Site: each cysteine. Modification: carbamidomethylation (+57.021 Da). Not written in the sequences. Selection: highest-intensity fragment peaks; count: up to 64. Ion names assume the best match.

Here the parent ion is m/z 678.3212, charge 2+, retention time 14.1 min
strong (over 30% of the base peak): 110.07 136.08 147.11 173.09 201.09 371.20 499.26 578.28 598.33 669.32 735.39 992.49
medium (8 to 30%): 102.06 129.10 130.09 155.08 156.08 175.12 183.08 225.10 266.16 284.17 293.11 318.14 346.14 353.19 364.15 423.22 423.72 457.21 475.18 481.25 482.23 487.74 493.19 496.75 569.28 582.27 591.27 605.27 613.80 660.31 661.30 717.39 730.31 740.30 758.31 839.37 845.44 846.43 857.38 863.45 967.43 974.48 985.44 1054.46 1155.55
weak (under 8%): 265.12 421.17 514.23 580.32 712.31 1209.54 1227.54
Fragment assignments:
  102.06 a1
  110.07 immonium H
  129.10 y1-H2O
  130.09 y1-NH3
  136.08 immonium Y
  147.11 y1
  173.09 a2
  183.08 b2-H2O
  201.09 b2
  225.10 int. SH
  265.12 int. YE-CO
  266.16 y2-H2O
  284.17 y2
  293.11 int. YE
  346.14 b3-H2O
  353.19 y3-H2O
  364.15 b3
  371.20 y3
  421.17 int. YEQ
  423.22 y7-H2O++
  423.72 y7-NH3++
  475.18 b4-H2O
  481.25 y4-H2O
  482.23 y4-NH3
  487.74 y8-H2O++
  493.19 b4
  496.75 y8++
  499.26 y4
  569.28 y9-H2O++
  578.28 y9++
  580.32 y5-H2O
  598.33 y5
  605.27 b10++
  613.80 y10++
  669.32 precursor-H2O++
  730.31 a6
  735.39 y6
  740.30 b6-H2O
  758.31 b6
  839.37 b7-H2O
  845.44 y7-H2O
  846.43 y7-NH3
  857.38 b7
  863.45 y7
  967.43 b8-H2O
  974.48 y8-H2O
  985.44 b8
  992.49 y8
  1054.46 b9-H2O
  1155.55 y9
  1209.54 b10
Interpretation: EAYEQHVQSHK - 0.99
Modifications: none; Molecular formula: C58H86N18O20; Theoretical neutral mass: 1354.6266 Da; Matched intensity: 89%; Backbone bonds with an ion: 10 of 10; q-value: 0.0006

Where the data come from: The sample originates from Xenopus laevis. Sample details: material: calvaria bone (frontoparietal); time: stage NF60 (metamorphic tadpole). Proteins were proteolysed with trypsin. The measurements used Q Exactive HF-X as the mass spectrometer and HCD for fragmentation.